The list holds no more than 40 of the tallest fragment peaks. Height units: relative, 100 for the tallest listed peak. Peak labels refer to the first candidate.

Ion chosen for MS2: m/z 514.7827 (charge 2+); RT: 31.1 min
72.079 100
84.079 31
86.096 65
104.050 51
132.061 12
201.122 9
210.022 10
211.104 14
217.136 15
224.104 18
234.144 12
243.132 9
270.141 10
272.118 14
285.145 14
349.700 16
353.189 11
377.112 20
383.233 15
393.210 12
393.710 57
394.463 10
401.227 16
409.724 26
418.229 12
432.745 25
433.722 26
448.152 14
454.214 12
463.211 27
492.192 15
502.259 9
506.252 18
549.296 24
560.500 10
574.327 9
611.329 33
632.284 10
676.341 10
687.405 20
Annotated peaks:
234.144 y2
418.229 y4
574.327 y5
687.405 y6
409.724 y7++
211.104 b2
611.329 b5
72.079 imm V
84.079 imm K-NH3
86.096 imm L/I
104.050 imm M
Potential peptides: {"[Gln->pyro-Glu]-QVMIRPSSK": 0.99}
Monoisotopic mass: 1027.5485 Da; Precursor mass error: +2.3 ppm; Matched intensity: 44%; Bonds covered: 5 of 8; Measured neutral mass: 1027.551 Da

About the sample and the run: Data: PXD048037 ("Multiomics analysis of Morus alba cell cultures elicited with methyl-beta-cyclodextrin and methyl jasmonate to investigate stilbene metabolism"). Sample species: Morus alba. The proteins had been digested by trypsin. The fragmentation method was CID, and the measurements were made on 6550 iFunnel Q-TOF LC/MS.